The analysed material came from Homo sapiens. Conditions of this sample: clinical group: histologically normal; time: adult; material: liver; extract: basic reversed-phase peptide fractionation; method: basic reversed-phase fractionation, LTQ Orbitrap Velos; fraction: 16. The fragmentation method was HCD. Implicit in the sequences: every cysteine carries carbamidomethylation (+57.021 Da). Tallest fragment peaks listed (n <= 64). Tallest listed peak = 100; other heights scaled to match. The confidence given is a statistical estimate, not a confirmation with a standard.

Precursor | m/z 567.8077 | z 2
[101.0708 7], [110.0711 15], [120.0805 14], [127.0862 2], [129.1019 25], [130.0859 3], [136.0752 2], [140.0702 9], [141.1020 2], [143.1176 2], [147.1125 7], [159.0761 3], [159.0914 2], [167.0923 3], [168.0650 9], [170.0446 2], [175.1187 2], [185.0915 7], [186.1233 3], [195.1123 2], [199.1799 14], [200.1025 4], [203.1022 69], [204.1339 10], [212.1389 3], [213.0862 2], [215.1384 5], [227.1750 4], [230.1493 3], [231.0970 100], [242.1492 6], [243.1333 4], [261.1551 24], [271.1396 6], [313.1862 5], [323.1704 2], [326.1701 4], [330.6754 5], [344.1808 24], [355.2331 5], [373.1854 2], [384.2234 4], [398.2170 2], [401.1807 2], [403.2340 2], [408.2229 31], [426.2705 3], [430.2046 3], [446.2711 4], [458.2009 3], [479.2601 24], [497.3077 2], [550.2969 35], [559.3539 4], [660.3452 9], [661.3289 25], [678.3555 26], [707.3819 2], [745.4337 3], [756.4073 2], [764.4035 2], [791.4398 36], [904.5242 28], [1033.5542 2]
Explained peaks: 147.11 = y1; 204.13 = y2; 261.16 = y3; 408.22 = y4; 479.26 = y5; 550.30 = y6; 678.36 = y7; 791.44 = y8; 904.52 = y9; 231.10 = b2; 344.18 = b3; 129.10 = y1-H2O; 130.09 = y1-NH3; 186.12 = y2-H2O; 661.33 = y7-NH3; 213.09 = b2-H2O; 326.17 = b3-H2O; 203.10 = a2; 199.18 = internal-LL-CO; 200.10 = internal-QA; 215.14 = internal-EL-CO; 227.18 = internal-LL; 242.15 = internal-LQ; 243.13 = internal-EL; 271.14 = internal-QAA; 313.19 = internal-LQA; 355.23 = internal-LLQ; 384.22 = internal-LQAA; 426.27 = internal-LLQA; 101.07 = Imm-Q; 120.08 = Imm-F
Plausible peptides:
1) TELLQAAFGGK (prob. 99%)
Modified residues: none
Formula: C51H83N13O16
Calculated mass: 1133.6081 Da
Precursor mass error: -6.4 ppm
Stretches of unproven order: T1-E2